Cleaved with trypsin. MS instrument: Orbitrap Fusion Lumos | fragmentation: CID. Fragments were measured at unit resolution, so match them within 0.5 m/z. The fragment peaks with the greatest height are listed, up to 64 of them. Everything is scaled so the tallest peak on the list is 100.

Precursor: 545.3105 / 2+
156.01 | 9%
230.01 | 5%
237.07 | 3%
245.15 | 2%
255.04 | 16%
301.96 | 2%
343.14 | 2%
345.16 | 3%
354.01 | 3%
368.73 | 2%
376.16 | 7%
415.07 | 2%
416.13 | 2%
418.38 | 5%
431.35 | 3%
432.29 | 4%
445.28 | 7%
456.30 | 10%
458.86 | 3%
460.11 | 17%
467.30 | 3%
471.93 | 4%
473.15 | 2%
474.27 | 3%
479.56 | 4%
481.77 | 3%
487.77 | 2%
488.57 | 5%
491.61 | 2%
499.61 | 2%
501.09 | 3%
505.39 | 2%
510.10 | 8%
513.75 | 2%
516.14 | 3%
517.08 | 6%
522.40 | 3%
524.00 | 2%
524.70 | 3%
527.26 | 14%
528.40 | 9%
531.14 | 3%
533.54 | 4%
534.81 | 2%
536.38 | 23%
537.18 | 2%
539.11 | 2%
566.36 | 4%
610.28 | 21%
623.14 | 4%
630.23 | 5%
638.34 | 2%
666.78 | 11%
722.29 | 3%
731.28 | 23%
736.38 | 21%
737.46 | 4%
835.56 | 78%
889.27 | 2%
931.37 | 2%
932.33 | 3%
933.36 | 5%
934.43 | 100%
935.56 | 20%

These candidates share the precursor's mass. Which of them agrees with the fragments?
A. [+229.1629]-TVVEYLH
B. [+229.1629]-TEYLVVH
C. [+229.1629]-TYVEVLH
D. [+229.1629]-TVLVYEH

Candidate B. Matched b and y ions: 3 for A, 10 for B, 4 for C and 2 for D.

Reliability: 98%
Ions assigned:
m/z 156.01: y1+
m/z 255.04: y2+
m/z 467.30: y4+
m/z 630.23: y5+
m/z 460.11: b2+
m/z 623.14: b3+
m/z 736.38: b4+
m/z 835.56: b5+
m/z 934.43: b6+
m/z 237.07: y2-H2O+
m/z 536.38: precursor-H2O++
m/z 737.46: b4+ 13C
m/z 935.56: b6+ 13C